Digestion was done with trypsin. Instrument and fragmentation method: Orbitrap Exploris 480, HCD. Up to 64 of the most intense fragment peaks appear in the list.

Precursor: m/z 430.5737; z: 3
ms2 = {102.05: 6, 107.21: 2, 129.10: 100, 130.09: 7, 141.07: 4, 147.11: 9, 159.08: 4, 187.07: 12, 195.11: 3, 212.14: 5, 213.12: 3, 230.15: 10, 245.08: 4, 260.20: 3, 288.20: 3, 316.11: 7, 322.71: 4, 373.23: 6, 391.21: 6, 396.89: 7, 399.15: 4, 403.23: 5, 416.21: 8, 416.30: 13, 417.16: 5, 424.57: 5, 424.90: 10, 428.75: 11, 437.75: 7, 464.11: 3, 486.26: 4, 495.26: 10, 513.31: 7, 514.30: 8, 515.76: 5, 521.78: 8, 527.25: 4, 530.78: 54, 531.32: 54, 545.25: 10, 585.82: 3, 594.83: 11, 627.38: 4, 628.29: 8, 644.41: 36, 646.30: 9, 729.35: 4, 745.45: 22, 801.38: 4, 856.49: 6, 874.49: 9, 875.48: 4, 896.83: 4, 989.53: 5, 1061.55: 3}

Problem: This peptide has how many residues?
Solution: The peptide has 11 residues.

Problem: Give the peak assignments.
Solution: y1 147.11, y2 260.20, y3 416.30, y4 531.32, y5 644.41, y5++ 322.71, y6 745.45, y6++ 373.23, y7 874.49, y7++ 437.75, y8 989.53, y8++ 495.26, y9++ 530.78, y10++ 594.83, y10+++ 396.89, b2 230.15, b4 416.21, b5 545.25, b6 646.30, b9++ 515.76, y1-H2O 129.10, y1-NH3 130.09, y4-H2O 513.31, y4-NH3 514.30, y5-NH3 627.38, y7-H2O 856.49, y7-H2O++ 428.75, y8-H2O++ 486.26, y9-H2O++ 521.78, y10-H2O++ 585.82, b2-H2O 212.14, b2-NH3 213.12, b5-H2O 527.25, b6-H2O 628.29, prec-H2O+++ 424.57, prec-NH3+++ 424.90, internal-AD-CO 159.08, internal-AD 187.07, internal-DE 245.08, internal-ADE 316.11, internal-ADET 417.16, imm(E) 102.05

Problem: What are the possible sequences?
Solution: TKADETIDRLK (confidence 99%)